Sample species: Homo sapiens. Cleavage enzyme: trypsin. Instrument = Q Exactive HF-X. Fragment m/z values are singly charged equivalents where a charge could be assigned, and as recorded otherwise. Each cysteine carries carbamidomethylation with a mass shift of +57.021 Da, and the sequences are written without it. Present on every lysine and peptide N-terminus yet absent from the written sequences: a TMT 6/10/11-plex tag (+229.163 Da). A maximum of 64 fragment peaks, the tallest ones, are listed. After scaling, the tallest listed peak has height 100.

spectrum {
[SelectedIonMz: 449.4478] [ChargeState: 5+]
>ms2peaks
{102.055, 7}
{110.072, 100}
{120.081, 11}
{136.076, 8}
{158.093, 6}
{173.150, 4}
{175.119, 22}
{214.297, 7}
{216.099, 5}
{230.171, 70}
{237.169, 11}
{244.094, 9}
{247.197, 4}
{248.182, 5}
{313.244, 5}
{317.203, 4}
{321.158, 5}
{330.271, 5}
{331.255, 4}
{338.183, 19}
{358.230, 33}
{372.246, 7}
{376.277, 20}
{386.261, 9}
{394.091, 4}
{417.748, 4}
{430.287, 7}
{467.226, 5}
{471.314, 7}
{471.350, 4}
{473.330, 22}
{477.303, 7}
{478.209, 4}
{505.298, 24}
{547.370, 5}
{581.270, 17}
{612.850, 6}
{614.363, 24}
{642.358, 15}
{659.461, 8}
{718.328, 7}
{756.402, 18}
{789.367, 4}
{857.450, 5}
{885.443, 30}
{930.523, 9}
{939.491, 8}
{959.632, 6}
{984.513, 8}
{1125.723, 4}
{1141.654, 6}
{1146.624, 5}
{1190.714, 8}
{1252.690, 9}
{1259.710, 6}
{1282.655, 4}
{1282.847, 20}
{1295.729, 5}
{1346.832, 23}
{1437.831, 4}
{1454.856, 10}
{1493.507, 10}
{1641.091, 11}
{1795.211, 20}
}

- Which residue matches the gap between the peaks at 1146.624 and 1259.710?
  A residue mass of 113.084, that of leucine or isoleucine (L/I), matches the observed gap of 113.086.

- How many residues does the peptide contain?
  Peptide length = 14 residues.

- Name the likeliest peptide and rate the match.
  1. QFHNEVLKAHNEYR (99%)

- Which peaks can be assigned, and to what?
  102.055,Imm-E
110.072,Imm-H
120.081,Imm-F
136.076,Imm-Y
158.093,y1-NH3
175.119,y1
216.099,internal NE-CO
230.171,cleaved tag
244.094,internal NE
321.158,y2-NH3
338.183,y2
358.230,b1
467.226,y3
471.350,internal LK
477.303,a2
505.298,b2
581.270,y4
614.363,a3
642.358,b3
718.328,y5
756.402,b4
789.367,y6
857.450,a5
885.443,b5
984.513,b6
1146.624,y7
1259.710,y8
1437.831,b8-NH3
1454.856,b8

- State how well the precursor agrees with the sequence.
  We calculate m/z 449.4475, so the error is +0.6 ppm.